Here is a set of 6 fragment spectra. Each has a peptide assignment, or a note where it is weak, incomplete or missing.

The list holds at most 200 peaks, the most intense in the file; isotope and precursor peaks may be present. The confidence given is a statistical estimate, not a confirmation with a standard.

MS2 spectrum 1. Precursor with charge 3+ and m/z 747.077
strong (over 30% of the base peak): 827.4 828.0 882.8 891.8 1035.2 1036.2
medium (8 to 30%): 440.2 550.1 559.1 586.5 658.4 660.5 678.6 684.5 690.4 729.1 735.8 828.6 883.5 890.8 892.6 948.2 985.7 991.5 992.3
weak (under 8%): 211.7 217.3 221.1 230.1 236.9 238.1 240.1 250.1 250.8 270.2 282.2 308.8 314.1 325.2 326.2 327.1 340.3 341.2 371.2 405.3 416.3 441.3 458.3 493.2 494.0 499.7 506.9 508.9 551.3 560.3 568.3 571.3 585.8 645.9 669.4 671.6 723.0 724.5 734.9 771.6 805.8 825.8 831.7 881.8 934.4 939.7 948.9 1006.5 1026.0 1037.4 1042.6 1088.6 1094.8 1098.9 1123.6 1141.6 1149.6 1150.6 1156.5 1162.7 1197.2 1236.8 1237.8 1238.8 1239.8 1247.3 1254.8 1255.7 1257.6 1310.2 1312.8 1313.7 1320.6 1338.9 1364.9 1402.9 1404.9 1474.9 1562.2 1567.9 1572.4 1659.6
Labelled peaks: 1098.9: y10; 550.1: y10^2; 671.6: y13^2; 735.8: y14^2; 827.4: y16^2; 891.8: y17^2; 948.2: y18^2; 991.5: y19^2; 1035.2: y20^2; 458.3: b5; 586.5: b6; 1042.6: b11; 1141.6: b12; 571.3: b12^2; 1567.9: b16; 882.8: b18^2; 440.2: b5-H2O; 568.3: b6-H2O; 985.7: y9 or b10; 441.3: b5-H2O 13C
Likeliest peptide: AVSSLQPSQSGVLPTDPVHAIK[Label:13C(6)15N(2)]
Probability correct: 0.99
Competing matches: n/a
Calculated monoisotopic mass: 2238.2099 Da | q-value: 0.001 | Protein match: Supervillin (Svil, Q8K4L3) | Organism: Mus musculus

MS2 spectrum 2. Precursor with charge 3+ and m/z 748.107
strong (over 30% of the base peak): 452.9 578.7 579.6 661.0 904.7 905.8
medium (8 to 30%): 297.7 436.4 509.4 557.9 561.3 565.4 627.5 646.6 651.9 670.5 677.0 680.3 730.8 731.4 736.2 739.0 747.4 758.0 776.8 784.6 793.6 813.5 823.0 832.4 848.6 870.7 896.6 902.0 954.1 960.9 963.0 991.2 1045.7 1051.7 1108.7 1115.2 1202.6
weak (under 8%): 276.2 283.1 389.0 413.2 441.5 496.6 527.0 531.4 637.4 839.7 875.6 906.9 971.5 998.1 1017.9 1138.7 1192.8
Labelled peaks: 904.7: y8; 452.9: y8^2; 1051.7: y9; 1138.7: y10; 870.7: b8; 509.4: b9^2; 661.0: b12-H2O^2; 758.0: b14-H2O^2; 905.8: y8 13C
Likeliest peptide: VIVK[Label:13C(6)15N(2)]EPPVFSSFPPIVETLK[Label:13C(6)15N(2)]
Probability correct: 0.55
Competing matches: n/a

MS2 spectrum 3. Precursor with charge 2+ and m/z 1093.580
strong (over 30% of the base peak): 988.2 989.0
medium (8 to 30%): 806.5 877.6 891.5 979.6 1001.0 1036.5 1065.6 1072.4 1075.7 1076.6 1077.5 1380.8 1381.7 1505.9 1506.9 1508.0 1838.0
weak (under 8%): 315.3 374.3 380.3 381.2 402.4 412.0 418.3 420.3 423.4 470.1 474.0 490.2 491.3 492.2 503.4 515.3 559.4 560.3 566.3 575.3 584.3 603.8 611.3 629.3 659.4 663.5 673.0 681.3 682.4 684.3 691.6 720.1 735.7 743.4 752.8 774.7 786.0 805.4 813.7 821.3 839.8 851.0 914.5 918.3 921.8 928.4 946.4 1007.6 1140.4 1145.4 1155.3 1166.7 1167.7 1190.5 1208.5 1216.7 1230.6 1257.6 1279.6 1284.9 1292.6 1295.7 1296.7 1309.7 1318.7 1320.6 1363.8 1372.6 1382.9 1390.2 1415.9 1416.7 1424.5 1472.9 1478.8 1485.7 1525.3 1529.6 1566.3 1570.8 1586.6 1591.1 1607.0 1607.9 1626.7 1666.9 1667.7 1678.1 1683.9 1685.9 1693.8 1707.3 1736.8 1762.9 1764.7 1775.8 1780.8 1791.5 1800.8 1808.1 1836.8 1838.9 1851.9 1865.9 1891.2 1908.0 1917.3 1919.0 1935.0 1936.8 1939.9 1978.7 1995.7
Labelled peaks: 380.3: y4; 806.5: y8; 877.6: y9; 1065.6: y11; 1166.7: y12; 1295.7: y13; 1505.9: y15; 1607.0: y16; 1908.0: y19; 681.3: b7; 891.5: b9; 1309.7: b13; 1380.8: b14; 1935.0: b20; 663.5: b7-H2O; 1363.8: b14-NH3; 1167.7: y12 13C; 1381.7: b14 13C; 1506.9: y15 13C; 1607.9: y16 13C
Likeliest peptide: K[Label:13C(6)15N(2)]AAATETPIETSTAPSLEGAPK[Label:13C(6)15N(2)]
Probability correct: 0.99
Competing matches: n/a
Calculated monoisotopic mass: 2185.1449 Da | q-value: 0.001 | Protein match: Nascent polypeptide-associated complex subunit alpha, muscle-specific form (Naca, P70670) | Organism: Mus musculus

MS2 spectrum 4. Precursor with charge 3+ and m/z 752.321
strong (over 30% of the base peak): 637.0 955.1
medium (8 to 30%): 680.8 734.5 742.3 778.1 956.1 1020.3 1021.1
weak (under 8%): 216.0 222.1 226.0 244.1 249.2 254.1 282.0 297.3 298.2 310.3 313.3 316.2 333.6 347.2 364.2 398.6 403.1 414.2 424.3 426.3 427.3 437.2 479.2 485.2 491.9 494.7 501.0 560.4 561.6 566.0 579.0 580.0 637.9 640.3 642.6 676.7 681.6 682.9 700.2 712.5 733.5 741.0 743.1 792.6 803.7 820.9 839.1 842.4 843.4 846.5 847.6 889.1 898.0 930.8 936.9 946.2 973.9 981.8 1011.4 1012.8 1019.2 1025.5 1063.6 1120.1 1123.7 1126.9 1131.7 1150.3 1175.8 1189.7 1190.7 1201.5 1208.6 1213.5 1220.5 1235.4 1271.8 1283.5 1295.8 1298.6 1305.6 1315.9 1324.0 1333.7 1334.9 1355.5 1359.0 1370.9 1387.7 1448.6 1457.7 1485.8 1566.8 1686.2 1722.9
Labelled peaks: 579.0: y10^2; 742.3: y13^2; 778.1: y14^2; 842.4: y15^2; 955.1: y17^2; 1020.3: y18^2; 680.8: y18^3; 347.2: b3; 733.5: y13-H2O^2; 1011.4: y18-H2O^2
Likeliest peptide: SQMPQEAPDDSGDMK[Label:13C(6)15N(2)]EAMNR[Label:13C(6)15N(4)]
Probability correct: 0.90
Competing matches: n/a
Calculated monoisotopic mass: 2253.9419 Da | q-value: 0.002 | Protein match: Ankycorbin (Rai14, Q9EP71) | Organism: Mus musculus

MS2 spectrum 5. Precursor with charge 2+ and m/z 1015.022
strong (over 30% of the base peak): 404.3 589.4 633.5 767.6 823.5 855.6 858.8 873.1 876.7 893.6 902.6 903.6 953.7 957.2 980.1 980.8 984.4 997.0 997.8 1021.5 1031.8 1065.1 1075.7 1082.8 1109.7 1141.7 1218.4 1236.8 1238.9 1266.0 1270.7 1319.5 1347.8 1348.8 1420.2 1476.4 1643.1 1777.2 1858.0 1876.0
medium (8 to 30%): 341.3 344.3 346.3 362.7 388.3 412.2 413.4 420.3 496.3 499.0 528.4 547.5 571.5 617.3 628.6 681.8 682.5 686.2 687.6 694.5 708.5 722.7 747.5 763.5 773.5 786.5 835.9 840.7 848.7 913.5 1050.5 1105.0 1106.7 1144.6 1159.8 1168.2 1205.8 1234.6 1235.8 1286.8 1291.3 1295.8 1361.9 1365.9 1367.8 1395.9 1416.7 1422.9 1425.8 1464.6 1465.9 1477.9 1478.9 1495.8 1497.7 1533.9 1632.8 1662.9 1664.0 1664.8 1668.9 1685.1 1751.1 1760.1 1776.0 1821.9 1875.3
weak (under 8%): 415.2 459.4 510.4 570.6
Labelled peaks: 496.3: y4; 682.5: y5; 980.8: y8; 1109.7: y9; 1238.9: y10; 1367.8: y11; 1495.8: y12; 1643.1: y13; 1106.7: b10; 1234.6: b11; 1347.8: b12; 1533.9: b13; 1662.9: b14; 1776.0: b15; 1875.3: b16; 1477.9: y12-H2O; 773.5: b7-H2O; 902.6: b8-H2O; 763.5: a7; 1235.8: b11 13C; 1478.9: y12-H2O 13C; 1664.0: b14 13C
Likeliest peptide: VSSIFQEEEGQIWELVK[Label:13C(6)15N(2)]
Probability correct: 0.99
Competing matches: n/a
Calculated monoisotopic mass: 2028.0295 Da | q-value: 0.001 | Protein match: Nestin (Nes, Q6P5H2) | Organism: Mus musculus

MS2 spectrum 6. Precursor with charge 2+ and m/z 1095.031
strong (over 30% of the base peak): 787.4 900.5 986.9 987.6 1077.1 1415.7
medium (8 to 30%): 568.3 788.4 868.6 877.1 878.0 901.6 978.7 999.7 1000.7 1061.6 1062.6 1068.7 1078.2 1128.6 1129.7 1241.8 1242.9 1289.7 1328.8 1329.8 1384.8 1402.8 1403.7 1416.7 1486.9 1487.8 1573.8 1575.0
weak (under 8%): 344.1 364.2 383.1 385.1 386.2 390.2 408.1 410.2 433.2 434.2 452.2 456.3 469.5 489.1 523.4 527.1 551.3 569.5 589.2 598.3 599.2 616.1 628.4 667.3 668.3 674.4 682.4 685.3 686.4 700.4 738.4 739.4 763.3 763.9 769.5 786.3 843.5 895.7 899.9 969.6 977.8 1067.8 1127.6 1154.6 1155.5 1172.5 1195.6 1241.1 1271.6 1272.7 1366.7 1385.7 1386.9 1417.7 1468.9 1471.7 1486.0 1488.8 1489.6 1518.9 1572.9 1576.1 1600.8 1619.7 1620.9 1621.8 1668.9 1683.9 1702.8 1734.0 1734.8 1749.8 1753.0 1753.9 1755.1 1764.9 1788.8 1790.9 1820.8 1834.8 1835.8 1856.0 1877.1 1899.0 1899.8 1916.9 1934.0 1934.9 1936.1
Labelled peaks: 456.3: y4; 700.4: y6; 787.4: y7; 900.5: y8; 999.7: y9; 1128.6: y10; 1241.8: y11; 1328.8: y12; 1415.7: y13; 1486.9: y14; 1573.8: y15; 1788.8: y17; 986.9: y19^2; 1061.6: b11; 1289.7: b13; 1402.8: b14; 1734.0: b17; 1934.0: b19; 682.4: y6-H2O; 769.5: y7-H2O; 1468.9: y14-H2O; 598.3: b6-H2O; 599.2: b6-NH3; 685.3: b7-H2O; 686.4: b7-NH3; 843.5: b9-H2O; 1172.5: b12-H2O; 1271.6: b13-H2O; 1272.7: b13-NH3; 1384.8: b14-H2O; 1471.7: b15-H2O; 1600.8: b16-H2O; 1916.9: b19-NH3; 788.4: y7 13C; 901.6: y8 13C; 1000.7: y9 13C; 1062.6: b11 13C; 1129.7: y10 13C; 1242.9: y11 13C; 1329.8: y12 13C; 1416.7: y13 13C; 1487.8: y14 13C; 1734.8: b17 13C; 1934.9: b19 13C
Likeliest peptide: ESPSSQSASSLEVLSEDTVTK[Label:13C(6)15N(2)]
Probability correct: 0.99
Competing matches: n/a
Calculated monoisotopic mass: 2188.0474 Da | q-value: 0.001 | Protein match: Nascent polypeptide-associated complex subunit alpha, muscle-specific form (Naca, P70670) | Organism: Mus musculus

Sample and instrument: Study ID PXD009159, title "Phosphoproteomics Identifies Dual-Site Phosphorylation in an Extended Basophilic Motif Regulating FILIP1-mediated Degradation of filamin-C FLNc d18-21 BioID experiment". organism=Mus musculus. The study asks which proteins lie close to the filamin-C (FLNc) Ig-like domains 18-21, including its unique insert, in contracting mouse myotubes, using quantitative BioID. SILAC-labelled C2 myotubes expressing BirA* alone, BirA*-FLNc d18-21 with biotin, or BirA*-FLNc d18-21 without biotin were mixed 1:1:1 before streptavidin pull-down. Triple SILAC C2 myotubes with electrical pulse stimulation for 4 h, 50 µM biotin for 24 h, lysates mixed 1:1:1, streptavidin bead capture, on-bead trypsin digestion, nano-RPLC C18 on LTQ Orbitrap Elite with CID. Experimental condition: strain: C2; material: myotubes; treatment: electrical pulse stimulation 4 h; time: differentiation day 4; extract: streptavidin pull-down of biotinylated proteins; mixed conditions: BirA* control, BirA*-FLNc d18-21 with biotin, BirA*-FLNc d18-21 without biotin. The digestion used trypsin. Data were collected on LTQ Orbitrap Elite. Low-resolution MS/MS; allow 0.5 m/z on fragment masses.